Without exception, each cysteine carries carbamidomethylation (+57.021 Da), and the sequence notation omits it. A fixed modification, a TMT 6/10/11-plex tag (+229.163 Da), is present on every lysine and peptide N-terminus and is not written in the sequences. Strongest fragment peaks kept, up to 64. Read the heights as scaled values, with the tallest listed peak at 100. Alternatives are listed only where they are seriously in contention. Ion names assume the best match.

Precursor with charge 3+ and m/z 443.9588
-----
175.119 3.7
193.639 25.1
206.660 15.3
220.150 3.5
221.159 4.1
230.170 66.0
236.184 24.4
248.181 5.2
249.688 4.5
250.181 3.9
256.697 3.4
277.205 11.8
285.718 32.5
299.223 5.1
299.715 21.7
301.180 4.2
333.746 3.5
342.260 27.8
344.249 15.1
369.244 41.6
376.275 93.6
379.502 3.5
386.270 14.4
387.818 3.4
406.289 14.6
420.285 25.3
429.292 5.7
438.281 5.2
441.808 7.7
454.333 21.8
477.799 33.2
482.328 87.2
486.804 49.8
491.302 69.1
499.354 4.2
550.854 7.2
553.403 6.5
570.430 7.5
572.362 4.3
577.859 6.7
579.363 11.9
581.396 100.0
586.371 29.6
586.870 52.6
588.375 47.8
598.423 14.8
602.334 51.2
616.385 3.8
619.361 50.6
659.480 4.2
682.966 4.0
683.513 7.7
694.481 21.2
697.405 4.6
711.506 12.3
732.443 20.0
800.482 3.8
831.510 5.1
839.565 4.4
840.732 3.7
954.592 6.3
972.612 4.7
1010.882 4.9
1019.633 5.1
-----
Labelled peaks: [(193.64, "b1++"), (230.17, "intact tag"), (250.18, "b2++"), (299.72, "b3++"), (301.18, "y3-H2O++"), (376.28, "y1"), (386.27, "b1"), (420.29, "b5++"), (438.28, "parent-NH3+++"), (477.80, "b6++"), (482.33, "b2-NH3"), (491.30, "y2"), (499.35, "b2"), (570.43, "a3"), (581.40, "b3-NH3"), (598.42, "b3"), (602.33, "y3-NH3"), (619.36, "y3"), (683.51, "a4"), (694.48, "b4-NH3"), (711.51, "b4"), (732.44, "y4"), (831.51, "y5"), (839.57, "b5"), (954.59, "b6")]
Suggested sequence: RLVIQDK
Estimated confidence: 99%
Next best: nothing close
PTMs: only the fixed ones
Formula: C54[13C]8H110N14[15N]2O15
Theoretical neutral mass: 1328.8546 Da
Mass error: +0.0 ppm
Backbone bonds with an ion: 6 of 6
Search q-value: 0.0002
Protein: Large ribosomal subunit protein uL18 (RPL5, P46777)
Taxon: Homo sapiens
Residues whose order the peaks leave open: none

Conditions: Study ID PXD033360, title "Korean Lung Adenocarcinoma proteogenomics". Biological source: Homo sapiens. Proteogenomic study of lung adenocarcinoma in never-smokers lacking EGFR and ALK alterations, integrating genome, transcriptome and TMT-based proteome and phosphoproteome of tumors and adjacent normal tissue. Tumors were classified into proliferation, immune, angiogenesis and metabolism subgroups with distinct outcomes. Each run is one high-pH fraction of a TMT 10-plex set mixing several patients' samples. The sample: material: lung tissue; clinical group: never-smoker lung adenocarcinoma without EGFR or ALK alteration; extract: tryptic peptides, high-pH reversed-phase fraction, global proteome; fraction: 17. The proteins were cleaved with trypsin. The instrument was Q Exactive, and the fragmentation method was HCD.